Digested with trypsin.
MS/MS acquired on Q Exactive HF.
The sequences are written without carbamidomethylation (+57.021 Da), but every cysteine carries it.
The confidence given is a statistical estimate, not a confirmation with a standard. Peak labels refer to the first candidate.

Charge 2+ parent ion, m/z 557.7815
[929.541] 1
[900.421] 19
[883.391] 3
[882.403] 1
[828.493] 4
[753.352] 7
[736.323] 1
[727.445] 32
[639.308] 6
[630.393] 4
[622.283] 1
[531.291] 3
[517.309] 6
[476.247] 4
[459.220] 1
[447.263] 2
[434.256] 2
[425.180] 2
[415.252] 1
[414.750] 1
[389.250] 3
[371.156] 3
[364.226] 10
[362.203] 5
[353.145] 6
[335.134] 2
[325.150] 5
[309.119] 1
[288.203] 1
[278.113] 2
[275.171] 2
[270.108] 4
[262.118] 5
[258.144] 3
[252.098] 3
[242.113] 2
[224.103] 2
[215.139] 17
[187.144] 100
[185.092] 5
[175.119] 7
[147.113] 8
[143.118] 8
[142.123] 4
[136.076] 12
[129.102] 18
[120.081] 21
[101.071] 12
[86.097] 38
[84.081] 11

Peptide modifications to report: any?
No, there is none to report.

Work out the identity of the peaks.
ion	m/z
a_2+	187.144
Imm-L/I	86.097
Imm-F	120.081
y_7+	900.421
y_1-H2O+	129.102
b_2+	215.139
Imm-Y	136.076
Imm-Q	101.071
Imm-K-NH3	84.081
y_1+	147.113
b_6+	753.352
b_5+	639.308
b_3+	362.203
FN internal	262.118
b_4+	476.247
y_2-NH3+	258.144
y_7-NH3+	883.391
NY internal	278.113
y_2+	275.171
FNY internal	425.180
b_6-NH3+	736.323
b_4-NH3+	459.220
b_5-NH3+	622.283
y_7-H2O+	882.403

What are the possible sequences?
TIFNYNSQK - 99%

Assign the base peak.
What appears at m/z 187.144 is a_2+, namely the first 2 residues (TI), charge 1+, minus CO.

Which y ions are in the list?
y1, y2 and y7.